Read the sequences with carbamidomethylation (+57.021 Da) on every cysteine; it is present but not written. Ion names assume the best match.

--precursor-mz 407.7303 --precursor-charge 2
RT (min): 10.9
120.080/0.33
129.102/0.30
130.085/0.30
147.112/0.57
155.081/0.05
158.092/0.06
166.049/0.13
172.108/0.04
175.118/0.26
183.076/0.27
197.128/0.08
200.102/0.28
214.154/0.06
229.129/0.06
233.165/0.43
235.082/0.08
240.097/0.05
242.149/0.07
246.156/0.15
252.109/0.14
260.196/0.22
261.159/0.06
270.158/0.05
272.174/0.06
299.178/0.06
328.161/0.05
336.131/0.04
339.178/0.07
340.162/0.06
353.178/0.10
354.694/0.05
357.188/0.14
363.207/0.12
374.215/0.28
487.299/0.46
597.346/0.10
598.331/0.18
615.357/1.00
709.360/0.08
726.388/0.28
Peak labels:
* 175.118 = y1 +R
* 246.156 = y2 +A
* 374.215 = y3 +Q
* 487.299 = y4 +I
* 615.357 = y5 +Q
* 200.102 = b2 +AQ
* 328.161 = b3 +Q
* 158.092 = y1-NH3
* 229.129 = y2-NH3
* 357.188 = y3-NH3
* 598.331 = y5-NH3
* 726.388 = y6-NH3
* 183.076 = b2-NH3
* 172.108 = a2
* 214.154 = internal QI-CO
* 242.149 = internal QI
Best match: AQQIQAR (prob. 99%)
Modified residues: none | Theoretical neutral mass: 813.4457 Da | Precursor mass error: +0.4 ppm | Bond coverage: 5 of 6 | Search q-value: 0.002 | From protein: Deoxyribose-phosphate aldolase (Dera, Q91YP3) | Position in protein: 29-35 | Protein's organism: Mus musculus | Order not shown by the fragments: A1-Q2

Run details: Source organism: Mus musculus. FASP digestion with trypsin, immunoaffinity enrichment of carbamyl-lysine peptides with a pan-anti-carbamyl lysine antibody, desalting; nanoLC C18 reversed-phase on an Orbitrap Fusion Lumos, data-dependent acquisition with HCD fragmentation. The proteins were cleaved with trypsin. Acquired on Orbitrap Fusion Lumos with HCD.